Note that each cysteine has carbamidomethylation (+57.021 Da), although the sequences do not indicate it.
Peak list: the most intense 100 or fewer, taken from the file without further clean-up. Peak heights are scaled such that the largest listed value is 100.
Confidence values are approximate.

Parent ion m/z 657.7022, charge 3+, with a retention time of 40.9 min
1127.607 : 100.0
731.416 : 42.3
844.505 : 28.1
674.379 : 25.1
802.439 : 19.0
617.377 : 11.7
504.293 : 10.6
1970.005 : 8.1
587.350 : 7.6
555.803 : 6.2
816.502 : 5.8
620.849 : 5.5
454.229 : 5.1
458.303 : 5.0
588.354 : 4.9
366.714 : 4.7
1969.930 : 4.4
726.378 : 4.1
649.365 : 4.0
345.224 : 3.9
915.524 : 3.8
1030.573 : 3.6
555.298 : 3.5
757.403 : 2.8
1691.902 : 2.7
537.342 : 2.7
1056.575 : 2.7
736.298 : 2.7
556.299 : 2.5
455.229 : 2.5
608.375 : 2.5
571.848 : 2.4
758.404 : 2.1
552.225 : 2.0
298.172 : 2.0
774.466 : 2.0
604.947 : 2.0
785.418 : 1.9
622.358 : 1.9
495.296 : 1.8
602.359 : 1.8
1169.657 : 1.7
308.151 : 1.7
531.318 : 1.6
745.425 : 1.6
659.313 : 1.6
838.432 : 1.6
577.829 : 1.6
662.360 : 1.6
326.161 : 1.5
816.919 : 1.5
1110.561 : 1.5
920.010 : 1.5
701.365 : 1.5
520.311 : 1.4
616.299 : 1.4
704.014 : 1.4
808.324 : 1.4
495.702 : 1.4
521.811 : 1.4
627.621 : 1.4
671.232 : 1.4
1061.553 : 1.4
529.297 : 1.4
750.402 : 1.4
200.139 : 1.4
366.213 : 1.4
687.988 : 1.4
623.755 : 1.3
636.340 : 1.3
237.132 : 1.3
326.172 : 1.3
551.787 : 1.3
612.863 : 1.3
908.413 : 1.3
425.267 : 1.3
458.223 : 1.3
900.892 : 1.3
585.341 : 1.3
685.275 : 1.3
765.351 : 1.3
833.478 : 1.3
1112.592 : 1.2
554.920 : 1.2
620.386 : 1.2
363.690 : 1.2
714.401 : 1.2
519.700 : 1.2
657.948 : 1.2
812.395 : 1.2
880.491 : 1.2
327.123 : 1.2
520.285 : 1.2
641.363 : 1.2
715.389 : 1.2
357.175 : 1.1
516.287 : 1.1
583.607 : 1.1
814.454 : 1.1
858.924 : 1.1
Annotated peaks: 345.224 is y3, 458.303 is y4, 587.350 is y5, 674.379 is y6, 802.439 is y7, 915.524 is y8, 1127.607 is y10, 620.849 is y11++, 237.132 is b2, 504.293 is b5, 617.377 is b6, 731.416 is b7, 366.213 is b7++, 844.505 is b8, 1056.575 is b10, 1169.657 is b11, 585.341 is b11++, 649.365 is b12++, 757.403 is b14++, 785.418 is y7-NH3, 1110.561 is y10-NH3, 555.298 is y10-H2O++, 714.401 is b7-NH3, 520.285 is b10-NH3++, 816.502 is a8, 326.172 is int IPD, 357.175 is int DIQ, 454.229 is int PDIQ, 458.223 is int IQSE, 537.342 is int PVLNI, 455.229 is int PDIQ 13C, 588.354 is y5 13C
Rank 1: VHAPVLNIPDIQSEIVAR
Match confidence: secure
Modified residues: none | Calculated mass: 1970.0949 Da | Intensity explained: 71% | Cleavages seen: 11 of 17 | Protein: Histidine utilization repressor (CCNA_01013, A0A0H3C748) | Precursor neutral mass: 1970.085 Da | Order not shown by the fragments: V1-H2, A3-V5, P9-D10, V16-R18

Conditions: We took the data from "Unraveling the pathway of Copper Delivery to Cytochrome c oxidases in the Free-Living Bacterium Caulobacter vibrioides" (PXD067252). Sample source (organism): Caulobacter vibrioides NA1000. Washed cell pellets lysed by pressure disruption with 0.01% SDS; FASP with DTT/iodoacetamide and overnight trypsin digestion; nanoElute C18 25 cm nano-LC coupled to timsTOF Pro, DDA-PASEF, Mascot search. Sample details: strain: NA1000; material: whole cells. Digestion: trypsin. Mass spectrometer used: timsTOF Pro.